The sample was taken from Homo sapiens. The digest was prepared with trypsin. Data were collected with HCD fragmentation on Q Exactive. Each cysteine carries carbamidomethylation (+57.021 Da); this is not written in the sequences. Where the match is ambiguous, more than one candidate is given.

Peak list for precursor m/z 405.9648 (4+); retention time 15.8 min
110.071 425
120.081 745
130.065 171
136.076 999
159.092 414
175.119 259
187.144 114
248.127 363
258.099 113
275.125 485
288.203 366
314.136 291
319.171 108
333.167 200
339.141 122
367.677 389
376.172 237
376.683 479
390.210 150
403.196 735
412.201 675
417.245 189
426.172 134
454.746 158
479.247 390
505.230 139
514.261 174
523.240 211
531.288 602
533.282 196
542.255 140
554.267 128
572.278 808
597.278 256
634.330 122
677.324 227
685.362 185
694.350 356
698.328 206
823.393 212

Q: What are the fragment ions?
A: 572.278 is y6, 685.362 is y7 +I, 479.247 is b4, 333.167 is b5++ +W, 376.683 is b6++ +S, 823.393 is b7 +A, 412.201 is b7++, 694.350 is b13++, 554.267 is y6-H2O, 367.677 is b6-H2O++, 403.196 is b7-H2O++, 339.141 is GGSH internal, 110.071 is immonium H, 159.092 is immonium W

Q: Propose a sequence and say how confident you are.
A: RANHWSAIIGGSHSK (99%)

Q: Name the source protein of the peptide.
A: Spondin-1 (SPON1, Q9HCB6), residues 227 to 241.